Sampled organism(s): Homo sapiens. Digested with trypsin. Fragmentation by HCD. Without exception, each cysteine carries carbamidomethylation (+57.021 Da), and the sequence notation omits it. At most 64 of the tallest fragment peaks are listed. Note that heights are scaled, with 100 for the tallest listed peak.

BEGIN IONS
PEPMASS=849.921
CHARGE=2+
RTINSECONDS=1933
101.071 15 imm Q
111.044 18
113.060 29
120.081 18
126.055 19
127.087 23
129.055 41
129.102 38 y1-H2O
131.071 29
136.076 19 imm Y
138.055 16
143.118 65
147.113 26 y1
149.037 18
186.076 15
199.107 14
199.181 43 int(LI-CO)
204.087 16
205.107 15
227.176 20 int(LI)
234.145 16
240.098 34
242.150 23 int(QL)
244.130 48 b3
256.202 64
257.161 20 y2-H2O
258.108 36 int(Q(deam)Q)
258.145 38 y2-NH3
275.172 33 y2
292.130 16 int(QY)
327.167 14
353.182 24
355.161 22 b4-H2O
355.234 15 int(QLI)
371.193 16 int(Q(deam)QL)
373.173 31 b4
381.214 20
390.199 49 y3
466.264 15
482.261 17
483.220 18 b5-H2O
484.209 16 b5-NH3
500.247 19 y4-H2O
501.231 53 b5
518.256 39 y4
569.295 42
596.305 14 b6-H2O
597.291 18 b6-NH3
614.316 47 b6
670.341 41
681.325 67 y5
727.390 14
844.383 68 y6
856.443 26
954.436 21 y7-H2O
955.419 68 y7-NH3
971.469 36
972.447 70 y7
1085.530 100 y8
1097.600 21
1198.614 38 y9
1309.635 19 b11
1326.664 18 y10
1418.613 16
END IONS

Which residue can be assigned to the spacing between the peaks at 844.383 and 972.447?
The residue mass of glutamine (Q) is 128.059, which matches the gap of 128.064.

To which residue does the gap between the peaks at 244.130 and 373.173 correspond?
Here the gap is 129.043, a match for glutamine (Q) with deamidation with its residue mass of 129.043.

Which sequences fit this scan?
SGVQ(deam)QLIQYYQDQK (near certain, 99%)

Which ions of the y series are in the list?
y1, y2, y3, y4, y5, y6, y7, y8, y9 and y10.

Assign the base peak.
Ion: y8. m/z: 1085.530. Corresponds to the last 8 residues (IQYYQDQK), charge 1+.

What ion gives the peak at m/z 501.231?
m/z 501.231 is assigned as b5, that is, the first 5 residues (SGVQQ), charge 1+.